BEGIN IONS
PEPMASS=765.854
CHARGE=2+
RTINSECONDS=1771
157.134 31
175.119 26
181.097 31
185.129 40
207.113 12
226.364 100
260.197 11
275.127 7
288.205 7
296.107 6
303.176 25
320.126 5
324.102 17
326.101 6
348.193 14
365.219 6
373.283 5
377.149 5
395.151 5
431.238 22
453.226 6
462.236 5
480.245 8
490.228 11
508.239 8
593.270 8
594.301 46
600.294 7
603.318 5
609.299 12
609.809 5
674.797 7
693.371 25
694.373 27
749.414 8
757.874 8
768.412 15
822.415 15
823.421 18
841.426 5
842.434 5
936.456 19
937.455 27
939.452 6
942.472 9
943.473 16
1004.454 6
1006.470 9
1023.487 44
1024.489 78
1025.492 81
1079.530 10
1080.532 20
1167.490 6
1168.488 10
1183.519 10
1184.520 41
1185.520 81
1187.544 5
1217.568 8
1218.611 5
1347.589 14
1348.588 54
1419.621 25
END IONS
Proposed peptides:
#1 IAYC[+57.0215]SNEVYQQR 99%
Modifications: carbamidomethylation on C4; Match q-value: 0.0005; Neutral mass: 1529.693 Da; Termini: one end was not made by the enzyme
Peak annotations:
* 594.301 = y_4
* 1023.487 = y_8
* 185.129 = b_2
* 157.134 = a_2
* 175.119 = y_1
* 693.371 = y_5
* 303.176 = y_2
* 431.238 = y_3
* 936.456 = y_7
* 822.415 = y_6
* 348.193 = b_3
* 1183.519 = y_9
* 1006.470 = y_8-NH3

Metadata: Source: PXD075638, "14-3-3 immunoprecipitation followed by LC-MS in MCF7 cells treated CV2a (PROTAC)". The sample under study is from Homo sapiens. Sample conditions: strain: MCF7; material: cells; extract: pan-14-3-3 immunoprecipitation. The digesting enzyme was trypsin. For these measurements the instrument was Orbitrap Exploris 480 and fragmentation was done by HCD.